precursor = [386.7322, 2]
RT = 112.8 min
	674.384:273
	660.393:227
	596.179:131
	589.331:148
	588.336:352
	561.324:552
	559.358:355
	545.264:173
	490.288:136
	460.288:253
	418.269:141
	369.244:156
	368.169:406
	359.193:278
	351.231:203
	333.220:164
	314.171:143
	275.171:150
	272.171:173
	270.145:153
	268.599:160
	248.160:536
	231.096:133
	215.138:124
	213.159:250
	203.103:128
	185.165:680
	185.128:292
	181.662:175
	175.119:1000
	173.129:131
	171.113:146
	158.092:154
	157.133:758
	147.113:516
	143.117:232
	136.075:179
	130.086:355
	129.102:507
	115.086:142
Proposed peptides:
- ALAELGAK (probable, 85%)
PTMs: none
Theoretical neutral mass: 771.4491 Da
Explained intensity: 28%
Backbone bonds with an ion: 3 of 7
Protein's organism: Mycobacterium tuberculosis
Measured neutral mass: 771.450 Da
Explained peaks:
- y1, 147.113
- y3, 275.171
- y6, 588.336
- b2, 185.128
- y1-H2O, 129.102
- y1-NH3, 130.086
- a2, 157.133
- int LAE, 314.171

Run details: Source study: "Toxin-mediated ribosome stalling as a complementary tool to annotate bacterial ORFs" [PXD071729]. Source species: Mycobacterium tuberculosis H37Rv. Proteolysis: trypsin. The measurements were made on Orbitrap Eclipse.